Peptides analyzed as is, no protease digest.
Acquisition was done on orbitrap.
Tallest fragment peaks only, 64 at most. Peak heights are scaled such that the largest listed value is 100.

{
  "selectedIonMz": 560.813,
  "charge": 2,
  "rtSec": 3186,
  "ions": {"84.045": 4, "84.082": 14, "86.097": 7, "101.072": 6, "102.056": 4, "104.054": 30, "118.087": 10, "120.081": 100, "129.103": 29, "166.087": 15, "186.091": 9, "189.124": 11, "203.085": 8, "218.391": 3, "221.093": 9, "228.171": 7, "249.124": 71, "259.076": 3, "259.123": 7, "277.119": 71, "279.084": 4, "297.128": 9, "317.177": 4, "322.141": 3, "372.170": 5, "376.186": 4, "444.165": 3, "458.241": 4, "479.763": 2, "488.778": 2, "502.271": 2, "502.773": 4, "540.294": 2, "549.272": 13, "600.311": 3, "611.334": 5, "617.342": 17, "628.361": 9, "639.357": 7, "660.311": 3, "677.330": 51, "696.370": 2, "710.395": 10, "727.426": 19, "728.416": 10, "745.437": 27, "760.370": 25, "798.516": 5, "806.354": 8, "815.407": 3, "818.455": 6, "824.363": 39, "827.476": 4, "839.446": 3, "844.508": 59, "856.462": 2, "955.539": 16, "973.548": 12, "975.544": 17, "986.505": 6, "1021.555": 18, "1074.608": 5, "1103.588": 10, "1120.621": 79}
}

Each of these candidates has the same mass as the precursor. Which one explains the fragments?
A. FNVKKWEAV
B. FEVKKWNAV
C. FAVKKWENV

B

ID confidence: 99%
Peak labels: 118.087 y1 | 189.124 y2 | 617.342 y5 | 745.437 y6 | 844.508 y7 | 973.548 y8 | 277.119 b2 | 376.186 b3 | 818.455 b6 | 502.271 b8(2+) | 600.311 y5-NH3 | 728.416 y6-NH3 | 827.476 y7-NH3 | 955.539 y8-H2O | 458.241 b7-NH3(2+) | 986.505 b8-NH3 | 249.124 a2 | 1120.621 precursor | 228.171 int(VK) | 372.170 int(WNA) | 84.045 imm. E-H2O | 84.082 imm. K-NH3 | 102.056 imm. E | 120.081 imm. F